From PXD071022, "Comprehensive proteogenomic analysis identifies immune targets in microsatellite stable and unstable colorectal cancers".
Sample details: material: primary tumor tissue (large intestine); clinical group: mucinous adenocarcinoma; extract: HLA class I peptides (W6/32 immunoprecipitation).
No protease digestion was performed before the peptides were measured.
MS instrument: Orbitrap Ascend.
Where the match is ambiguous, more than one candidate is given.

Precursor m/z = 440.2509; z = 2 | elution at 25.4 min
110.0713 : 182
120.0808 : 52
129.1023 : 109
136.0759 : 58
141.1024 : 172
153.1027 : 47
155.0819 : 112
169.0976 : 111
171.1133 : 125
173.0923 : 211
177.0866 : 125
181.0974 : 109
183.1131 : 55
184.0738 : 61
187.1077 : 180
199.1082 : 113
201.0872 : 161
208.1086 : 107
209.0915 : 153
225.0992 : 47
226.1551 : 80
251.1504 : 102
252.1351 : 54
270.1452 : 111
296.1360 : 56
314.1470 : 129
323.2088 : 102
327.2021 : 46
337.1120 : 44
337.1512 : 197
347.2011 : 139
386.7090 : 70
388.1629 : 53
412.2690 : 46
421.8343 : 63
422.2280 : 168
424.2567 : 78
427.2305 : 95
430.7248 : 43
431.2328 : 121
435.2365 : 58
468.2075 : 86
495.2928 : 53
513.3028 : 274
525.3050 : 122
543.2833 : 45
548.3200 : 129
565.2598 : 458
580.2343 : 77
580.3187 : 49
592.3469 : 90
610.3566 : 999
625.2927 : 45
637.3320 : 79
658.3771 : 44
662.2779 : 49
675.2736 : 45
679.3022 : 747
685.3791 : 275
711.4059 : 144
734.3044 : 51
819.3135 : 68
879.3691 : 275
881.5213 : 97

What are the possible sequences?
APTPPKTPA
Match confidence: very strong

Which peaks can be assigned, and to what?
y2 = 187.1077, y5 = 513.3028, y6 = 610.3566, y7 = 711.4059, b2 = 169.0976, b3 = 270.1452, b6 = 592.3469, b7^2 = 347.2011, y5-18 = 495.2928, b3-18 = 252.1351, a2 = 141.1024, PPK internal = 323.2088, PKT internal = 327.2021, TPPK internal = 424.2567

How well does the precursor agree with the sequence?
The theoretical value, m/z 440.2504, yields a relative error of +1.2 ppm.

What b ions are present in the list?
b2, b3, b6 and b7.

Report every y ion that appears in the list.
y2, y5, y6 and y7.